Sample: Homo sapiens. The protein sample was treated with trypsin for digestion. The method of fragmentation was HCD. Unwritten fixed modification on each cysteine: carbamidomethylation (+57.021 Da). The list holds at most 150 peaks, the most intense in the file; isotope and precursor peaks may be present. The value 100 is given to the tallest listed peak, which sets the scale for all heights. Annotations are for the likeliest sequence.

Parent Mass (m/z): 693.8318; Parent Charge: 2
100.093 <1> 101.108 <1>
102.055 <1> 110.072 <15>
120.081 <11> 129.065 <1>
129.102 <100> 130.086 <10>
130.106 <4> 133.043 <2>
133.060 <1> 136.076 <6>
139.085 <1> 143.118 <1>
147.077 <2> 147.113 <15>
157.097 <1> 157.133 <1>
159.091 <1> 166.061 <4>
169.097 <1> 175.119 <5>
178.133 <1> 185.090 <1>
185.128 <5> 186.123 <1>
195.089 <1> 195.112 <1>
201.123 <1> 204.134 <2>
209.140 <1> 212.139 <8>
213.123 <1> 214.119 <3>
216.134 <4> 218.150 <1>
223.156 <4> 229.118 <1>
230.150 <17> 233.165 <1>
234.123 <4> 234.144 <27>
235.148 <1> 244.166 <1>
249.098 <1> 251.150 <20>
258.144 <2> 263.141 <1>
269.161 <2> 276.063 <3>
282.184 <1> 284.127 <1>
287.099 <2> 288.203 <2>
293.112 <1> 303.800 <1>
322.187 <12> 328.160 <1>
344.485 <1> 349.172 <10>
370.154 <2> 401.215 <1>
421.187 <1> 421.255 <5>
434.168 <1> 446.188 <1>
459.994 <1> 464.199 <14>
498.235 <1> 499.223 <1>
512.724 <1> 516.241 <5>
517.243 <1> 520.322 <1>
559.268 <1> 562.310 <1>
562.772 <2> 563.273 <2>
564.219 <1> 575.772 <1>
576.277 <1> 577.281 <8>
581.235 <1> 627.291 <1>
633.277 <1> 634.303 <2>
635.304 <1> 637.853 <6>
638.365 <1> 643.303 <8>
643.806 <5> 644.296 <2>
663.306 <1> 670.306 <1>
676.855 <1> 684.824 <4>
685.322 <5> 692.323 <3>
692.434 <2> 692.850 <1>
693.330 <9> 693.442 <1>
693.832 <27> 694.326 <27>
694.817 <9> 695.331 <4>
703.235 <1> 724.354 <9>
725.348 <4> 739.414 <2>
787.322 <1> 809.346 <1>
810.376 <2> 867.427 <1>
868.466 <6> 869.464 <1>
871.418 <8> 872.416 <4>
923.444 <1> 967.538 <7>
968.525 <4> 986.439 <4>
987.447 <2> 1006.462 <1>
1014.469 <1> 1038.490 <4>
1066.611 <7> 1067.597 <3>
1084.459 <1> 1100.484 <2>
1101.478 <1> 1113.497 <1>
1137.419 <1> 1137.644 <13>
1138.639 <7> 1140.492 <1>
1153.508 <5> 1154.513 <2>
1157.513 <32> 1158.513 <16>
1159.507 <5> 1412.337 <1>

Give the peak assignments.
147.113 y1, 234.144 y2, 349.172 y3, 464.199 y4, 577.281 y5, 724.354 y6, 871.418 y7, 986.439 y8, 1100.484 y9, 1157.513 y10, 643.303 y11++, 230.150 b2, 401.215 b4, 516.241 b5, 663.306 b6, 810.376 b7, 923.444 b8, 1038.490 b9, 1153.508 b10, 129.102 y1-H2O, 130.086 y1-NH3, 216.134 y2-H2O, 446.188 y4-H2O, 559.268 y5-H2O, 1140.492 y10-NH3, 634.303 y11-H2O++, 212.139 b2-H2O, 213.123 b2-NH3, 269.161 b3-H2O, 498.235 b5-H2O, 499.223 b5-NH3, 684.824 precursor-H2O++, 685.322 precursor-NH3++, 693.832 precursor++, 186.123 int(KG), 201.123 int(ID-CO), 229.118 int(ID), 287.099 int(GND), 434.168 int(GNDF), 101.108 imm(K), 120.081 imm(F), 130.106 y1-H2O isotope, 235.148 y2 isotope, 517.243 b5 isotope, 643.806 y11++ isotope, 872.416 y7 isotope, 987.447 y8 isotope, 1101.478 y9 isotope, 1154.513 b10 isotope, 1158.513 y10 isotope, 1159.507 y10 2nd isotope

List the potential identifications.
TKGNDFFIDDSK, probability 99%